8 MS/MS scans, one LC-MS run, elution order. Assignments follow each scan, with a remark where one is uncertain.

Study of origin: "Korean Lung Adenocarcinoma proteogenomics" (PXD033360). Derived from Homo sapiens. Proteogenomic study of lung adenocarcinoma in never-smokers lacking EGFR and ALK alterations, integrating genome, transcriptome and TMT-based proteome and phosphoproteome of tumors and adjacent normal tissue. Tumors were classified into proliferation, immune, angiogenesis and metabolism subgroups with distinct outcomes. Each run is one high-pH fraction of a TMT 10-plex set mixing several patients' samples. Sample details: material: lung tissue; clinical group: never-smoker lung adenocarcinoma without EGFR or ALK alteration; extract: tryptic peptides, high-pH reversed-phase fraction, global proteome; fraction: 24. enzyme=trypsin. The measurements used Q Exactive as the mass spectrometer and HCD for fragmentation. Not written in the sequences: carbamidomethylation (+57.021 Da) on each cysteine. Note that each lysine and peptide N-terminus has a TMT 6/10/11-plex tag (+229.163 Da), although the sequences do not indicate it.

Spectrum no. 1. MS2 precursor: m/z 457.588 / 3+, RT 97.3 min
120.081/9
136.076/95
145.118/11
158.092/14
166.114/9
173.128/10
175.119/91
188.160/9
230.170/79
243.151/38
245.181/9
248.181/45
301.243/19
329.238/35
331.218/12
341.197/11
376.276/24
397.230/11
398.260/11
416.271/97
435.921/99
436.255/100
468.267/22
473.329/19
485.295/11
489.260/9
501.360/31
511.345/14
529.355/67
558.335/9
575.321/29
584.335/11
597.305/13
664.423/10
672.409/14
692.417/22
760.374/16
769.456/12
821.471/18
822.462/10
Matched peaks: 136.076 (immonium Y); 158.092 (y1-NH3); 166.114 (y2(2+)); 175.119 (y1); 230.170 (intact tag); 301.243 (a1); 329.238 (b1); 331.218 (y2); 398.260 (b2-H2O); 416.271 (b2); 435.921 (parent-CH4SO(3+)); 436.255 (parent-CH4SO(3+) isotope); 485.295 (y4-CH4SO); 501.360 (a3); 511.345 (b3-H2O); 529.355 (b3); 664.423 (a4); 692.417 (b4)
Top hit: VSIYEAM[Oxidation]RR picked at isotope +1
Posterior probability: 99%
Order not fixed by the main ion series: E5-M7

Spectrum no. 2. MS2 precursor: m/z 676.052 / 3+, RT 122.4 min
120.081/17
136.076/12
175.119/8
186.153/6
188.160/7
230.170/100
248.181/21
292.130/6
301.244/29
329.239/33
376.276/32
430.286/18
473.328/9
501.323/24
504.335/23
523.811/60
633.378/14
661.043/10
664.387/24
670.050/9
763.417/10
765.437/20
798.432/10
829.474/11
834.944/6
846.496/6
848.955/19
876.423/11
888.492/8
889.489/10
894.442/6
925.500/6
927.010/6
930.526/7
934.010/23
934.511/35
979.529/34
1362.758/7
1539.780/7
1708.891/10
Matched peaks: 136.076 (immonium Y); 230.170 (intact tag); 301.244 (a1); 329.239 (b1); 376.276 (y1); 430.286 (b2); 473.328 (a3); 501.323 (b3); 504.335 (y3); 523.811 (y8(2+)); 633.378 (y4); 664.387 (b4); 765.437 (b5); 798.432 (y13(2+)); 829.474 (y6-NH3); 846.496 (y6); 848.955 (y14(2+)); 930.526 (y7-NH3); 979.529 (b7)
Top hit: VTAYTVDVTGREGAK picked at isotope +1
Posterior probability: 99%
Order not fixed by the main ion series: V6-D7, V8-T9, G10-R11, G13-A14

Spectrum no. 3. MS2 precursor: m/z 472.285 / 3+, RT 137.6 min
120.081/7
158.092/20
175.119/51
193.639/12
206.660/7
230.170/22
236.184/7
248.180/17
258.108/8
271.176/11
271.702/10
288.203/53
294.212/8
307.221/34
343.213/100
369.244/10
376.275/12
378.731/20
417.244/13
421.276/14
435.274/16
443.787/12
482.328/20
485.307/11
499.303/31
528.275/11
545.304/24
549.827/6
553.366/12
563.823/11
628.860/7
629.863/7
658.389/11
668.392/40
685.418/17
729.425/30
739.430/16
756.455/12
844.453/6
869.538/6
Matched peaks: 158.092 (y1-NH3); 175.119 (y1); 193.639 (b1(2+)); 230.170 (intact tag); 271.176 (y2-NH3); 288.203 (y2); 378.731 (b5(2+)); 435.274 (b6(2+)); 528.275 (y4-NH3); 545.304 (y4); 563.823 (b8(2+)); 658.389 (y5); 739.430 (b5-NH3); 756.455 (b5); 869.538 (b6)
Top hit: REALGLEQLR picked at isotope +1
Posterior probability: 80%
Next best: REALGLQELR picked at isotope +1, 20%
Two adjacent residues could be the other way round.

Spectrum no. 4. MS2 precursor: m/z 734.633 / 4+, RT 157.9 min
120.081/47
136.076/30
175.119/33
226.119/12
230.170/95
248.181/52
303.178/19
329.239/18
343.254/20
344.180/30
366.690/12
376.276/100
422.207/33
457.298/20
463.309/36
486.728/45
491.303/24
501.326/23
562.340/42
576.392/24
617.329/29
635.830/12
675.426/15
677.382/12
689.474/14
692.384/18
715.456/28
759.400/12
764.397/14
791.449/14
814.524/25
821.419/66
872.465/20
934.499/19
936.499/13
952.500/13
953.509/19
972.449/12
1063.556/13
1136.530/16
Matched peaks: 120.081 (immonium F); 175.119 (y1); 230.170 (intact tag); 329.239 (b1); 457.298 (b2); 501.326 (y4); 617.329 (b3); 635.830 (y11(2+)); 764.397 (b4); 821.419 (b5); 872.465 (y7); 934.499 (b6); 936.499 (y17(2+)); 952.500 (y8-NH3); 953.509 (y8-NH3 isotope)
Top hit: VQCFGLEQGGLFVEATPQQDIGRR picked at isotope +1
Posterior probability: 90%
Order not fixed by the main ion series: Q8-V13, E14-P17, Q18-D20, I21-R23

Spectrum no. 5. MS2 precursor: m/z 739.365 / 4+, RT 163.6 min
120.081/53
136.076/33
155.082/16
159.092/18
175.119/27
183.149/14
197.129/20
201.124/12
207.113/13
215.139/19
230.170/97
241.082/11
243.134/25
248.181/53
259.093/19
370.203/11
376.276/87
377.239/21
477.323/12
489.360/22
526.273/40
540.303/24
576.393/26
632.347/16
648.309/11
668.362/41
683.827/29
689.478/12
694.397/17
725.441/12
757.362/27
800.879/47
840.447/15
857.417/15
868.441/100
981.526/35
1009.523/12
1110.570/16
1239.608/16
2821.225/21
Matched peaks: 120.081 (immonium F); 136.076 (immonium Y); 201.124 (LS internal); 215.139 (EL-CO internal); 230.170 (intact tag); 241.082 (EE-H2O internal); 243.134 (EL internal); 259.093 (EE internal); 376.276 (y1); 377.239 (b1); 526.273 (y6(2+)); 540.303 (b2); 648.309 (y8(2+)); 668.362 (b3); 683.827 (y9(2+)); 757.362 (y10(2+)); 800.879 (y11(2+)); 840.447 (a5); 857.417 (y12(2+)); 868.441 (b5); 981.526 (b6); 1110.570 (b7); 1239.608 (b8)
Top hit: FYQAELEELSFAEDTEECRK picked at isotope +2
Posterior probability: 99%
Order not fixed by the main ion series: A4-E5, E13-D14, T15-R19

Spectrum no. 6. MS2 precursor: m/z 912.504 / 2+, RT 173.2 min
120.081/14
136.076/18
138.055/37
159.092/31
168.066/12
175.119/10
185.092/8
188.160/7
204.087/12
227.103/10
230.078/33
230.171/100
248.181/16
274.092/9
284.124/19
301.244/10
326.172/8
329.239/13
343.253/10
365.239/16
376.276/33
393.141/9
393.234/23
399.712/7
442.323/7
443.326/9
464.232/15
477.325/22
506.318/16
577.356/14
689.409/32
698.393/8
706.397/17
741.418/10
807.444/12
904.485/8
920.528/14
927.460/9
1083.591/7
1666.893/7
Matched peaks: 136.076 (immonium Y); 230.171 (intact tag); 365.239 (a1); 376.276 (y1); 393.234 (b1); 506.318 (b2); 577.356 (b3); 706.397 (b4); 741.418 (y4); 807.444 (b5); 904.485 (y5); 920.528 (b6); 1083.591 (b7)
Top hit: YLAETLYYAMK
Posterior probability: 99%
Order not fixed by the main ion series: Y8-M10

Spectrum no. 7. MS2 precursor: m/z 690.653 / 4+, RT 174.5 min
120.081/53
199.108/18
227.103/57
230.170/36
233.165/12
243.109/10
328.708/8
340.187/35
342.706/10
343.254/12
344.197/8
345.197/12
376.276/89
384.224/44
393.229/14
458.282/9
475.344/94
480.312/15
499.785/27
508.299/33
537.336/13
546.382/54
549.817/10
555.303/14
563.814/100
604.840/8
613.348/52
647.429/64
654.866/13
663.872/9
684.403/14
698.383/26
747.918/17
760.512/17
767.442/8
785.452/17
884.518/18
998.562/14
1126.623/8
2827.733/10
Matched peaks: 120.081 (immonium F); 199.108 (PE-CO internal); 227.103 (PE internal); 230.170 (intact tag); 243.109 (NQ internal); 340.187 (PEL internal); 342.706 (b4(2+)); 343.254 (b1); 376.276 (y1); 384.224 (b5-H2O(2+)); 393.229 (b5(2+)); 475.344 (y2); 480.312 (b2); 499.785 (b7(2+)); 537.336 (b3); 546.382 (y3); 555.303 (b8-NH3(2+)); 563.814 (b8(2+)); 604.840 (b9-NH3(2+)); 613.348 (b9(2+)); 647.429 (y4); 654.866 (b10-H2O(2+)); 663.872 (b10(2+)); 684.403 (b4); 698.383 (b11-H2O(2+)); 747.918 (b12-H2O(2+)); 760.512 (y5); 767.442 (b5-H2O); 785.452 (b5); 884.518 (b6); 998.562 (b7); 1126.623 (b8)
Top hit: IHGFTVNQVTSVPELFLTAVK picked at isotope +1
Posterior probability: 99%
Order not fixed by the main ion series: S11-F16

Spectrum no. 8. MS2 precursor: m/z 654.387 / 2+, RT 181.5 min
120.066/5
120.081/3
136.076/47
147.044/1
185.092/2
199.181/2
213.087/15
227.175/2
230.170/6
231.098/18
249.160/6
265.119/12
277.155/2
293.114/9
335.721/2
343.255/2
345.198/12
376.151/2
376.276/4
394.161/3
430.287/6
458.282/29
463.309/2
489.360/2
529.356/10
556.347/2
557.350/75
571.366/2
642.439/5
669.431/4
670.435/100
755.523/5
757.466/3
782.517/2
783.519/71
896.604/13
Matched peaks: 120.066 (y1); 136.076 (immonium Y); 199.181 (IL-CO internal); 227.175 (IL internal); 230.170 (intact tag); 231.098 (y2-H2O); 249.160 (LY-CO internal); 265.119 (YE-CO internal); 277.155 (LY internal); 293.114 (YE internal); 345.198 (b1); 394.161 (y3-H2O); 430.287 (a2); 458.282 (b2); 529.356 (a3); 557.350 (b3); 642.439 (a4); 670.435 (b4); 755.523 (a5); 783.519 (b5); 896.604 (b6)
Top hit: DLVILLYET
Posterior probability: 99%
Order not fixed by the main ion series: Y7-E8